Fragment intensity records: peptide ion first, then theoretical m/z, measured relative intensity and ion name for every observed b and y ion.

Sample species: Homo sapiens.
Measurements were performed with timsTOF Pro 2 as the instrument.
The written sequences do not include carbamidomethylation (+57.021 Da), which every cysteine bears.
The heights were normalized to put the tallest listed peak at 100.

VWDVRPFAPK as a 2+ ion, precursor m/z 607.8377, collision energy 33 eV
BEGIN PEAKS
mz: 244.166 intensity: 100 annotation: y2
mz: 286.155 intensity: 63 annotation: b2
mz: 315.203 intensity: 64 annotation: y3
mz: 401.182 intensity: 39 annotation: b3
mz: 559.324 intensity: 47 annotation: y5
mz: 656.352 intensity: 68 annotation: b5
mz: 715.425 intensity: 56 annotation: y6
mz: 814.493 intensity: 74 annotation: y7
mz: 900.473 intensity: 22 annotation: b7
mz: 929.520 intensity: 92 annotation: y8
mz: 971.510 intensity: 74 annotation: b8
mz: 1115.600 intensity: 30 annotation: y9
END PEAKS

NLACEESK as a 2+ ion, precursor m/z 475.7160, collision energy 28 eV
BEGIN PEAKS
mz: 228.134 intensity: 24 annotation: b2
mz: 234.145 intensity: 52 annotation: y2
mz: 299.171 intensity: 34 annotation: b3
mz: 363.187 intensity: 24 annotation: y3
mz: 492.230 intensity: 40 annotation: y4
mz: 588.245 intensity: 17 annotation: b5
mz: 652.261 intensity: 27 annotation: y5
mz: 723.298 intensity: 100 annotation: y6
mz: 836.382 intensity: 6 annotation: y7
END PEAKS

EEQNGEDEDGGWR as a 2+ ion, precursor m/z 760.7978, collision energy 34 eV
BEGIN PEAKS
mz: 387.151 intensity: 100 annotation: b3
mz: 475.241 intensity: 94 annotation: y4
mz: 501.194 intensity: 92 annotation: b4
mz: 719.311 intensity: 45 annotation: y6
mz: 834.338 intensity: 20 annotation: y7
mz: 1134.445 intensity: 22 annotation: y10
mz: 1262.503 intensity: 24 annotation: y11
END PEAKS